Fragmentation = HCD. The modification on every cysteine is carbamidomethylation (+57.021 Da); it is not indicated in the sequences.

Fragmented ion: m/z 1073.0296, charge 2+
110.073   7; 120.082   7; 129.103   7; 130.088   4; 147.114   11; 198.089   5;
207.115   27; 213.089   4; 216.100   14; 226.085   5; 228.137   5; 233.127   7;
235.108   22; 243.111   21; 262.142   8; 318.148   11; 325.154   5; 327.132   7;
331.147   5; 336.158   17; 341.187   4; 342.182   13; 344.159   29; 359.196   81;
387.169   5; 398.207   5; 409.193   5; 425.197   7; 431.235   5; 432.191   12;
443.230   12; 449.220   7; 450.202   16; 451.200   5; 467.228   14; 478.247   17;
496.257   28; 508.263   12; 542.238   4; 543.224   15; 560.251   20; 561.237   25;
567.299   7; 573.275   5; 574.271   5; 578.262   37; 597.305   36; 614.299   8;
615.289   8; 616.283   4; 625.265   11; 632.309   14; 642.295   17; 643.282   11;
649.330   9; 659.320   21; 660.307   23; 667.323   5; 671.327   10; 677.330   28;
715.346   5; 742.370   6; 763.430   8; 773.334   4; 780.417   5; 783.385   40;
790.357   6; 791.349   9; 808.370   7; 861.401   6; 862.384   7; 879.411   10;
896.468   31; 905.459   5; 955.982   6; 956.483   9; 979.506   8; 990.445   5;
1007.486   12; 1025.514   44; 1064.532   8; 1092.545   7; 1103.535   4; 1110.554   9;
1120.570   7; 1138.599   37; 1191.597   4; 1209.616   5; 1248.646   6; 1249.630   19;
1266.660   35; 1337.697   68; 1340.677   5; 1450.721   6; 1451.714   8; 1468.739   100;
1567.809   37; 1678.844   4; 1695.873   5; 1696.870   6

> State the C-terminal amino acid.
Lysine, K.

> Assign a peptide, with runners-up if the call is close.
SFTNQVMAQIELWTHPDK
Estimated probability: 99%

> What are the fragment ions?
110.073 is imm H | 120.082 is imm F | 129.103 is y1-18 | 130.088 is y1-17 | 147.114 is y1 | 198.089 is int. TN-18 | 207.115 is a2 | 213.089 is int. PD | 216.100 is int. TN | 228.137 is int. QV | 235.108 is b2 | 243.111 is int. NQ | 262.142 is y2 | 318.148 is b3-18 | 331.147 is int. MAQ | 336.158 is b3 | 341.187 is y3-18 | 342.182 is int. NQV | 344.159 is int. TNQ | 359.196 is y3 | 425.197 is int. WTH | 432.191 is b4-18 | 443.230 is int. TNQV | 450.202 is b4 | 451.200 is int. THPD | 478.247 is y4-18 | 496.257 is y4 | 560.251 is b5-18 | 561.237 is b5-17 | 578.262 is b5 | 597.305 is y5 | 659.320 is b6-18 | 660.307 is b6-17 | 677.330 is b6 | 783.385 is y6 | 790.357 is b7-18 | 791.349 is b7-17 | 808.370 is b7 | 861.401 is b8-18 | 862.384 is b8-17 | 879.411 is b8 | 896.468 is y7 | 905.459 is y15(2+) | 955.982 is y16(2+) | 956.483 is y16(2+) isotope | 990.445 is b9-17 | 1025.514 is y8 | 1064.532 is prec-17(2+) | 1103.535 is b10-17 | 1138.599 is y9 | 1248.646 is y10-18 | 1249.630 is y10-17 | 1266.660 is y10 | 1337.697 is y11 | 1450.721 is y12-18 | 1451.714 is y12-17 | 1468.739 is y12 | 1567.809 is y13 | 1678.844 is y14-17 | 1695.873 is y14 | 1696.870 is y14 isotope

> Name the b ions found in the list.
b2, b3, b4, b5, b6, b7 and b8.